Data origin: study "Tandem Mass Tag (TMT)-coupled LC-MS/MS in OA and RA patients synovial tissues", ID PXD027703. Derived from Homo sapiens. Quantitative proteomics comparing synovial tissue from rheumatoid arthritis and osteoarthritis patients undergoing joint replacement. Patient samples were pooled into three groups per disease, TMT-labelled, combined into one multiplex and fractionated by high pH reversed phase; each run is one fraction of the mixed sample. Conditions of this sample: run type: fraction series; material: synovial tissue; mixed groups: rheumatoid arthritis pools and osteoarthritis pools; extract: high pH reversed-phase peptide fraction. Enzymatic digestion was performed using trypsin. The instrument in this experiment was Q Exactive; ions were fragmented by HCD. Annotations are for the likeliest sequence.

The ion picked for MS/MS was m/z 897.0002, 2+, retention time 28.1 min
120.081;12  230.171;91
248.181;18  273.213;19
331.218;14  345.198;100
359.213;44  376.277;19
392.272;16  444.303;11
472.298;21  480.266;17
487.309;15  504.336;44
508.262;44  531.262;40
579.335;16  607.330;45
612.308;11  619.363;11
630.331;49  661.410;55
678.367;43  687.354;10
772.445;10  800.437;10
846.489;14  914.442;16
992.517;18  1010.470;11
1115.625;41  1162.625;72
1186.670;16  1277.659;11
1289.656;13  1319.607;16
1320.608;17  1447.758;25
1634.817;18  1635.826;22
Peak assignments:
m/z 376.28: y1
m/z 504.34: y2
m/z 619.36: y3
m/z 846.49: y5
m/z 1115.63: y8
m/z 1186.67: y9
m/z 345.20: b1
m/z 508.26: b2
m/z 607.33: b3
m/z 678.37: b4
m/z 1289.66: b10
m/z 487.31: y2-17
m/z 480.27: a2
m/z 579.34: a3
m/z 230.17: whole tag
First choice: [+229.1629]-DYVAPTANLDQK[+229.1629]
Chance of being right: 99%
Alternatives: none
Molecular formula: C74[13C]8H131N17[15N]2O25
Calculated mass: 1791.9773 Da
Error: +4.8 ppm
Matched intensity: 48%
Cleavages seen: 8 of 11
Measured neutral mass: 1791.986 Da